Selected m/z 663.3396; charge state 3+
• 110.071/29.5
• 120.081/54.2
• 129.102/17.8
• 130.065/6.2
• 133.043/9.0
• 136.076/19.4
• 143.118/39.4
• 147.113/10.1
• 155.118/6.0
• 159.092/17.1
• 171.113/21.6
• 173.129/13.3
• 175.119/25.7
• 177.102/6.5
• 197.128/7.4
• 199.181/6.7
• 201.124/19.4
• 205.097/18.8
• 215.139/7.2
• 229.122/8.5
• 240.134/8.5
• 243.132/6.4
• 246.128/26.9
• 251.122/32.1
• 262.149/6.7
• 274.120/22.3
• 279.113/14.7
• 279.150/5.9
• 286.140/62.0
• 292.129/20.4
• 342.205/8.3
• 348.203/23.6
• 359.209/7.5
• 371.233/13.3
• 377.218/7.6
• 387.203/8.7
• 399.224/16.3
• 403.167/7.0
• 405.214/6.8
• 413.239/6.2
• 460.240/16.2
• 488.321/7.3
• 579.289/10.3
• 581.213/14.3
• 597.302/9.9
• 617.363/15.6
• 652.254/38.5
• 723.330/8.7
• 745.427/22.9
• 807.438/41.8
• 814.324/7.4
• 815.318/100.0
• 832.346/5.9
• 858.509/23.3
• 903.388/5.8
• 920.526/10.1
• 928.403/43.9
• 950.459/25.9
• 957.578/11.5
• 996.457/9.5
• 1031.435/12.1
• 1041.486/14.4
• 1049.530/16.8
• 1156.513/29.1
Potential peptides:
* KAC[Carbamidomethyl]PC[Carbamidomethyl]AGSAQVLQELLSR [secure]
Modifications: carbamidomethylation on C3 and carbamidomethylation on C5; Elemental formula: C82H142N26O27S2; Theoretical neutral mass: 1986.9979 Da; Precursor mass error: -0.5 ppm; Intensity explained: 22%; Bond coverage: 9 of 17; Protein match: Tenascin-R (TNR, G1TEG5); Location: 124-141; Measured neutral mass: 1986.997 Da
Peaks accounted for:
m/z 175.119: y1
m/z 262.149: y2
m/z 488.321: y4
m/z 617.363: y5
m/z 745.427: y6
m/z 858.509: y7
m/z 957.578: y8
m/z 832.346: b8
m/z 903.388: b9
m/z 1031.435: b10
m/z 814.324: b8-H2O
m/z 815.318: b8-NH3
m/z 133.043: imm. C(cam)
Apparently also in the isolation window: FGSLLPIHPVTSG/2 at m/z 662.87, with b2 205.097, b3 292.129, b4 405.214, y5 460.240, y6 597.302, y8 807.438, y9 920.526

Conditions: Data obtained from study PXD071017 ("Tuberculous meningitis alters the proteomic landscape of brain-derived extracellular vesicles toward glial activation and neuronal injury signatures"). Material from Oryctolagus cuniculus was analysed. Peptides were generated by digestion with trypsin. Mass spectrometer: Orbitrap Exploris 240.